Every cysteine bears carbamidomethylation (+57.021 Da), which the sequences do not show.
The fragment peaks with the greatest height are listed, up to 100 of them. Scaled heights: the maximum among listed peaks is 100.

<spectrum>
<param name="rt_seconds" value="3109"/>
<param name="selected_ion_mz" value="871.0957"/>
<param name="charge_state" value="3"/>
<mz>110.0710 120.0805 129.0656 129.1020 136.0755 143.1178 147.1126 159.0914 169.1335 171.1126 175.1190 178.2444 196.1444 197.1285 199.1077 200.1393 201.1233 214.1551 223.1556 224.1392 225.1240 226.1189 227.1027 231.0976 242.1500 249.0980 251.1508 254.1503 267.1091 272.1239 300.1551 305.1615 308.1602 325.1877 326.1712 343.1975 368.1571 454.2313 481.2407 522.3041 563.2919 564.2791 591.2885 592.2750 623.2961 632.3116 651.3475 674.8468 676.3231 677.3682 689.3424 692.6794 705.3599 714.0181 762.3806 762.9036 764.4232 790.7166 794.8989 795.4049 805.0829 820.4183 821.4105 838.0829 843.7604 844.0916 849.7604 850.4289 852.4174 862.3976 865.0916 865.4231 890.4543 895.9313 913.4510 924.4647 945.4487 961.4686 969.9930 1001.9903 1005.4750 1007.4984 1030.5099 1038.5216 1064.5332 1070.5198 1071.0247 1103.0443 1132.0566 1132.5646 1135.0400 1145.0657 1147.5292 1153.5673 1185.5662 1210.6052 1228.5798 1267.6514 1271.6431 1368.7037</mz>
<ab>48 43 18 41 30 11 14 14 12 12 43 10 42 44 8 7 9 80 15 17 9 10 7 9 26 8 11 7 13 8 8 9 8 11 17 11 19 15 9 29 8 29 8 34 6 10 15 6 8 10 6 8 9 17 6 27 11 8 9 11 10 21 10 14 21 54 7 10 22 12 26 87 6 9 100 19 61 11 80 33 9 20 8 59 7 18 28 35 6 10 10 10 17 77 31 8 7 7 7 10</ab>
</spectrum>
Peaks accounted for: 175.12 y1 +R, 522.30 y4 +SLF, 651.35 y5 +E, 764.42 y6 +I, 924.46 y7 +C, 794.90 y12²⁺, 852.42 y13²⁺ +D, 945.45 y15²⁺ +GE, 1001.99 y16²⁺ +L, 1070.52 y17²⁺ +H, 1135.04 y18²⁺ +E, 1185.57 y19²⁺ +T, 790.72 y19³⁺, 242.15 b2 +QI, 343.20 b3 +T, 305.16 y2-NH3, 1007.50 y8-CH4SO, 1267.65 y10-CH4SO, 1368.70 y11-CH4SO, 762.90 y12-CH4SO²⁺, 820.42 y13-CH4SO²⁺, 913.45 y15-CH4SO²⁺, 969.99 y16-CH4SO²⁺, 1038.52 y17-CH4SO²⁺, 1103.04 y18-CH4SO²⁺, 1153.57 y19-CH4SO²⁺, 224.14 b2-H2O, 225.12 b2-NH3, 325.19 b3-H2O, 454.23 b4-H2O, 591.29 b5-H2O, 592.28 b5-NH3, 705.36 b6-NH3, 762.38 b7-NH3, 214.16 a2, 849.76 prec-CH4SO³⁺, 865.09 prec-H2O³⁺, 865.42 prec-NH3³⁺, 300.16 internal LGE, 368.16 internal TEH, 481.24 internal ITEH, 110.07 Imm-H, 120.08 Imm-F, 795.40 y12²⁺ iso1, 1071.02 y17²⁺ iso1
Top hit: QITEHLGEDRTIFM(+15.99)CIESLFR (firm, 99%)
Chemical formula: C113H179N31O36S2; Error: +3.1 ppm; Matched intensity: 63%; Bond coverage: 12 of 20; Stretches of unproven order: Q1-I2, G7-E8, R10-M14, S18-F20

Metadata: Origin (species): Prevotella intermedia ATCC 25611 = DSM 20706. Experimental condition: strain: ATCC 25611; medium: brain-heart infusion and tryptic soy broth with hemin, vitamin K and cysteine; time: 24 h growth. The enzyme used for digestion was trypsin. Note that the instrument was Orbitrap Fusion Lumos.